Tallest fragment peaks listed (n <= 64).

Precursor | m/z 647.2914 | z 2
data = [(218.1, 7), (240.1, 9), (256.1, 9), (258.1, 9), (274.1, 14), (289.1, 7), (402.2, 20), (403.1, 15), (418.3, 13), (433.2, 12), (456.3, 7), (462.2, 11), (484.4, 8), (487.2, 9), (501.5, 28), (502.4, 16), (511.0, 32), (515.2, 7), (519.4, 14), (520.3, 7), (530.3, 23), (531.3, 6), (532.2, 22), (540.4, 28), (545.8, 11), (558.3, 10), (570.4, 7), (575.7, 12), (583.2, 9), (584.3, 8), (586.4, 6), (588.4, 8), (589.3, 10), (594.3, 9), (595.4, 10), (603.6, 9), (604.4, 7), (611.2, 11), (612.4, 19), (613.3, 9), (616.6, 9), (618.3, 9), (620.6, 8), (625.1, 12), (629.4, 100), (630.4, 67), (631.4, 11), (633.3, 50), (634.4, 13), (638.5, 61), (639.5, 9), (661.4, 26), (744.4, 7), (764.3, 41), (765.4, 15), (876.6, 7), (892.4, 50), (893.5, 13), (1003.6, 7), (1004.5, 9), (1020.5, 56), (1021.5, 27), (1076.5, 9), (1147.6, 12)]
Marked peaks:
- y2, 218.1
- b2-H2O, 256.1
- b2, 274.1
- y3, 289.1
- b3, 402.2
- y4, 418.3
- y9^2+, 511.0
- y5-NH3, 515.2
- b4, 530.3
- b4 isotope, 531.3
- y5, 532.2
- y6, 633.3
- y6 isotope, 634.4
- parent-H2O^2+, 638.5
- b5, 661.4
- b6-H2O, 744.4
- y7, 764.3
- y7 isotope, 765.4
- y8, 892.4
- y8 isotope, 893.5
- y9-NH3, 1003.6
- y9, 1020.5
- y9 isotope, 1021.5
- b9, 1076.5
- b10, 1147.6
Likeliest peptide: (+57.02)-SEQQMTNEAAK [55%] or SE(+57.02)QQMTNEAAK [15%]
Same sequence; the site is what is uncertain.
Observed mass: 1292.568 Da

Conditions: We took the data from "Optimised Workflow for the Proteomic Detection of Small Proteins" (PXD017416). The sample is from Bacillus subtilis subsp. subtilis str. 168. Recorded for this sample: strain: 168 trp+; material: cells; extract: trypsin digest; method: LTQ Orbitrap Elite, CID. Proteins were cut into peptides with trypsin. Fragmented by CID. Fragment tolerance: 0.5 m/z.